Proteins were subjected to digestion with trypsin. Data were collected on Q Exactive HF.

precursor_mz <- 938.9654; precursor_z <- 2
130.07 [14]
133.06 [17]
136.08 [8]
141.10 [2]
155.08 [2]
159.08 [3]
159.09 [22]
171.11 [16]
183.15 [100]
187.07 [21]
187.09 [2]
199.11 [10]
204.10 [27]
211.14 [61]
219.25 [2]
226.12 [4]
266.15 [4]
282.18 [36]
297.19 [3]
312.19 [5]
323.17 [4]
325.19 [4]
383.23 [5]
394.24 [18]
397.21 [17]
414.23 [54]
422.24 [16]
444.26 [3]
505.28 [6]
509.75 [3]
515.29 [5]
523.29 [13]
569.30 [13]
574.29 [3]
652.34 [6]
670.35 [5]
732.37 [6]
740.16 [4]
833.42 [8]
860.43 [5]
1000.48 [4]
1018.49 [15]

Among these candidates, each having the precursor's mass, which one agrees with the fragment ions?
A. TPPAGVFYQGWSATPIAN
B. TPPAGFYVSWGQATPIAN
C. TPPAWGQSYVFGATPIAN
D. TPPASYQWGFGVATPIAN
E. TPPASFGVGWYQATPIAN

TPPAGVFYQGWSATPIAN, listed as A. Ion types: b and y; matched: 9 for A, 6 for B, 5 for C, 5 for D and 6 for E.

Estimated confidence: confident, 99%
What each peak is: 183.15: int PI-CO, 211.14: int PI, 414.23: y4, 282.18: int PIA, 204.10: y2, 159.09: imm. W, 187.07: y2-NH3, 133.06: y1, 397.21: y4-NH3, 422.24: int PPAGV, 171.11: a2, 1018.49: b10, 523.29: b6, 569.30: y6-NH3, 199.11: b2, 833.42: b8, 136.08: imm. Y, 505.28: b6-H2O, 652.34: b7-H2O, 383.23: int ATPI, 515.29: y5, 312.19: int TPI, 670.35: b7, 1000.48: b10-H2O, 226.12: int PAG, 266.15: int PPA, 325.19: int PAGV, 323.17: int PPAG, 159.08: int SA